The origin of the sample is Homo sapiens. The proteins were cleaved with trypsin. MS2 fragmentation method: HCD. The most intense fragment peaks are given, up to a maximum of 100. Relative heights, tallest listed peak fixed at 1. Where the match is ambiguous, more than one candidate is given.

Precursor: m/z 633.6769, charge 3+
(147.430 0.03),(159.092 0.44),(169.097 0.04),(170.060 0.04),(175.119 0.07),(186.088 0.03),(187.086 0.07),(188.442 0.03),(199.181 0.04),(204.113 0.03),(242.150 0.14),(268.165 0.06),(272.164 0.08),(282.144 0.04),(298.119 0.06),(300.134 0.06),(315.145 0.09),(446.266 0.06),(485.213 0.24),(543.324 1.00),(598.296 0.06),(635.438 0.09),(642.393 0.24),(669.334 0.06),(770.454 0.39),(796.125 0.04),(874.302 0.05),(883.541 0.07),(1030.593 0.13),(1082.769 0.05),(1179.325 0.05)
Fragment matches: 159.092 imm W, 169.097 int(PA), 175.119 y1, 186.088 int(QG), 242.150 int(LQ), 268.165 int(VPA), 272.164 y5^2, 300.134 b2, 315.145 int(WQ), 446.266 y4, 485.213 b4, 543.324 y5, 598.296 b5, 642.393 y6, 669.334 b6, 770.454 y7, 883.541 y8, 1030.593 y9
Sequences that fit:
1. [Acetyl]-AWQGLAAEFLQVPAVTR: near certain, 99%
Molecular formula: C88H135N23O24
Calculated mass: 1898.0050 Da
Share of listed intensity explained: 84%
Bond coverage: 11 of 16
Protein: Derlin-3 (DERL3, Q96Q80)
Protein positions: 2-18
Organism: Homo sapiens
Stretches of unproven order: A1-W2, Q3-G4, A7-E8, A14-T16